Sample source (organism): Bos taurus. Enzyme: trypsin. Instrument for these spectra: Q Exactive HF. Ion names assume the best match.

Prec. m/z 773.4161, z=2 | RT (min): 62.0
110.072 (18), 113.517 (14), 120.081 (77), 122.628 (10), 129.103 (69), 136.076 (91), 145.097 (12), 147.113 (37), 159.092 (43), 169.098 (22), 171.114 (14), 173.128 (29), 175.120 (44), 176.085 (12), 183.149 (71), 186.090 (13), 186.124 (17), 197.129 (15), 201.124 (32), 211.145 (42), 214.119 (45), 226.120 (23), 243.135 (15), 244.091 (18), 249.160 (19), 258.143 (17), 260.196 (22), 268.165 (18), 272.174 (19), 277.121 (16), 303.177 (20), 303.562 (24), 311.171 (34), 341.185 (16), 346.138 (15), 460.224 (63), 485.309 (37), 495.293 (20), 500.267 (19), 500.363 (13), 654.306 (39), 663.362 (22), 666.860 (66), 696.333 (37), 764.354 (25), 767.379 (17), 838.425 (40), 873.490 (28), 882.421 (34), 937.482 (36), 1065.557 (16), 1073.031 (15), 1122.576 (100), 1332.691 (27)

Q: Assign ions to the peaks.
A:
460.22 y4
654.31 y6
767.38 y7
838.43 y8
937.48 y9
1065.56 y11
1122.58 y12
1332.69 y14
666.86 y14++
214.12 b2
311.17 b3
186.12 a2
186.09 internal-GGA
268.17 internal-PLG
495.29 internal-PLGGAV
110.07 immonium H

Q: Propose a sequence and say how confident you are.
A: VNPLGGAVALGHPLGC(+71.04)
Confidence: very high, 99%